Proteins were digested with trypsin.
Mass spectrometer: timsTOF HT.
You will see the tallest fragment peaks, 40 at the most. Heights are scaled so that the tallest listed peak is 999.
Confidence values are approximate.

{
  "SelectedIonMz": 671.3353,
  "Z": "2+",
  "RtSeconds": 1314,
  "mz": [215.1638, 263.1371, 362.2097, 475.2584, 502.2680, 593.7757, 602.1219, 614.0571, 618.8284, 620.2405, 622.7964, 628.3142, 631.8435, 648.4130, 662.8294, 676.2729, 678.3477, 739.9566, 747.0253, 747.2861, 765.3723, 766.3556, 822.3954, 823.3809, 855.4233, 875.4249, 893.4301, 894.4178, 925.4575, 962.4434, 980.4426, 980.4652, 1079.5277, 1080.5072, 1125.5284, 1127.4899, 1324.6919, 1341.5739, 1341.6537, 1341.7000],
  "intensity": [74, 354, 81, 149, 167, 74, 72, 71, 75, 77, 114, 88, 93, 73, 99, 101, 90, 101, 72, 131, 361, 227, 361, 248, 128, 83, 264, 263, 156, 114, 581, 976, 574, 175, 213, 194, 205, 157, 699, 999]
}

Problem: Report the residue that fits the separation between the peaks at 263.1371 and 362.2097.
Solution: The step is 99.0726; valine (V) has residue mass 99.0684 and matches it.

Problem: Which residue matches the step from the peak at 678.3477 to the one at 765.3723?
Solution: Observed difference: 87.0246. Matching residue: serine (S). Residue mass: 87.0320.

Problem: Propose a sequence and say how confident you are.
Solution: VYVSAGSSTNQTK
ID confidence: 0.99

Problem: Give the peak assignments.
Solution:
263.1371,b2
362.2097,b3
502.2680,b5-H2O
662.8294,precursor-NH3++
678.3477,y6
765.3723,y7
822.3954,y8
875.4249,y9-H2O
893.4301,y9
962.4434,y10-H2O
980.4652,y10
1079.5277,y11

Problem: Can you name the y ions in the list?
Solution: y6, y7, y8, y9, y10 and y11.

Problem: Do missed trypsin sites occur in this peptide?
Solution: None.